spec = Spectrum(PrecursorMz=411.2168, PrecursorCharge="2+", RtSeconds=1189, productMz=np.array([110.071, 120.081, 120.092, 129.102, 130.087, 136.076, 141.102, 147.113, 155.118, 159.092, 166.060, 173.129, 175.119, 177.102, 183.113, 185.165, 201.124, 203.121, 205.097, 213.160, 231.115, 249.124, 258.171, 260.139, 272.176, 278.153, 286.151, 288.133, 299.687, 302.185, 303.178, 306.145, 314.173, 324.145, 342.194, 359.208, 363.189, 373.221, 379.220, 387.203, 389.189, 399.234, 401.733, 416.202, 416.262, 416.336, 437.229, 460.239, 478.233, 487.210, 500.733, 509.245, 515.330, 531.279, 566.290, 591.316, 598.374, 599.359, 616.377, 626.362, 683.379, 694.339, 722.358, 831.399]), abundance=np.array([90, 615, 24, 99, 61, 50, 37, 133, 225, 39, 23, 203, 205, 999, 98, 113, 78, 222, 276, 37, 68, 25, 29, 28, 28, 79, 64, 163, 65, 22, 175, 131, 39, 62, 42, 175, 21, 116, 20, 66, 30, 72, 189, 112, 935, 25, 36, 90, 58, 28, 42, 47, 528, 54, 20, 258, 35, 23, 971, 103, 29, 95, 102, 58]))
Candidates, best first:
1. VMLAEMK (fairly high)
Mods: none
Formula: C35H64N8O10S2
Intensity explained: 12%
Bond coverage: 5 of 6
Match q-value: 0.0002
Neutral mass: 820.419 Da
Residues the ladder does not order: A4-E5
Peak annotations: y1 +K (147.113), y2 +M (278.153), y4 +AE (478.233), y5 +L (591.316), y6 +M (722.358), b2 +VM (231.115), y1-H2O (129.102), y1-NH3 (130.087), y3-H2O (389.189), a2 (203.121)
Probably mixed in: GFTVIQR (2+), giving y1 (175.119), b2 (205.097), y2 (303.178), b3 (306.145), y3 (416.262), y4 (515.330), y5 (616.377)

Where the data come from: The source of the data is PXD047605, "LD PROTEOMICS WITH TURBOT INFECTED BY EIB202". Derived from Scophthalmus maximus. Sample conditions: material: liver lipid droplets; time: 48 hours post-injection; treatment: PBS injection (control). Enzymatic digestion was performed using trypsin. Fragment spectra were generated by HCD and measured on Q Exactive HF.